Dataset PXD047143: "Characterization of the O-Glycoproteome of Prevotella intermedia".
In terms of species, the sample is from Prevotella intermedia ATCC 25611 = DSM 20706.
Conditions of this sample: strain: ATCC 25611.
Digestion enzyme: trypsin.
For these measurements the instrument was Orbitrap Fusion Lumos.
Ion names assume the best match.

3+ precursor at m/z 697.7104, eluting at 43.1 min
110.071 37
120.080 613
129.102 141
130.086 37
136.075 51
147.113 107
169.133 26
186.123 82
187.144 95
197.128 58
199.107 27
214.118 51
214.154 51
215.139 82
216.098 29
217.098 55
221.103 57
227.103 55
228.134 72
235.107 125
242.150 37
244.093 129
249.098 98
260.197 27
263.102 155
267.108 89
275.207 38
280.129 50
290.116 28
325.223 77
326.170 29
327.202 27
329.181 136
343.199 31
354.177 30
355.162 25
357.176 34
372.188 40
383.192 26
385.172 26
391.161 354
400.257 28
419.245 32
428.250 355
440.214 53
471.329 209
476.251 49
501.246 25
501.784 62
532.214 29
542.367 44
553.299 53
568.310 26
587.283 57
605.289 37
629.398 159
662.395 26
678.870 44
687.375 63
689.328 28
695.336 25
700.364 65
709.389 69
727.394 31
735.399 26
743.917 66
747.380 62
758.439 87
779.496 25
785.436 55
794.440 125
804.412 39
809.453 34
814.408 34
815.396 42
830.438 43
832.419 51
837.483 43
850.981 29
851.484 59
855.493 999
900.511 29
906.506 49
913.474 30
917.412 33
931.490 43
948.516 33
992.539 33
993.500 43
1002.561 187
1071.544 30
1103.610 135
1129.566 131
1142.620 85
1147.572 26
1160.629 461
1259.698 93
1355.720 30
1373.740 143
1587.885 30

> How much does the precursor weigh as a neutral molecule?
That works out to 2090.109 Da: (m/z − 1.00728) × 3.

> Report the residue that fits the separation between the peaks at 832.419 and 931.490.
The spacing comes out at 99.071. That corresponds to valine (V), residue mass 99.068.

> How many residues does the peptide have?
19 residues long.

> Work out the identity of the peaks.
y1 +K 147.113; y2 +K 275.207; y4 +PV 471.329; y5 +A 542.367; y6 +S 629.398; y7 +E 758.439; y8 +P 855.493; y8 2+ 428.250; y9 +F 1002.561; y9 2+ 501.784; y10 +T 1103.610; y11 +G 1160.629; y12 +V 1259.698; y13 +N 1373.740; y13 2+ 687.375; y14 2+ +I 743.917; y15 +T 1587.885; y15 2+ 794.440; y16 2+ +I 850.981; b2 +FD 263.102; b3 +Q 391.161; b5 +IT 605.289; b7 +IN 832.419; b8 +V 931.490; y1-H2O 129.102; y1-NH3 130.086; y8-H2O 837.483; y8-H2O 2+ 419.245; y11-H2O 1142.620; y13-H2O 1355.720; y14-NH3 2+ 735.399; y15-H2O 2+ 785.436; y17-NH3 2+ 906.506; b5-H2O 587.283; b6-H2O 700.364; b7-H2O 814.408; b7-NH3 815.396; b8-H2O 913.474; b10-H2O 1071.544; a2 235.107; internal PV-CO 169.133; internal NV-CO 186.123; internal IT-CO 187.144; internal PV 197.128; internal PE-CO 199.107; internal NV 214.118; internal QI-CO 214.154; internal IT 215.139; internal DQ-CO 216.098; internal PE 227.103; internal IN 228.134; internal QI 242.150; internal DQ 244.093; internal PVK 325.223; internal INV 327.202; internal TIN 329.181; internal QIT 343.199; internal DQI 357.176; internal NVGT 372.188; internal PESA 385.172; imm F 120.080; y16 2+ 13C 851.484

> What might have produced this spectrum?
FDQITINVGTFPESAPVKK - 99%

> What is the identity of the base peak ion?
That peak, m/z 855.493, is y8: the last 8 residues (PESAPVKK), charge 1+.

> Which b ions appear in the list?
b2, b3, b5, b7 and b8.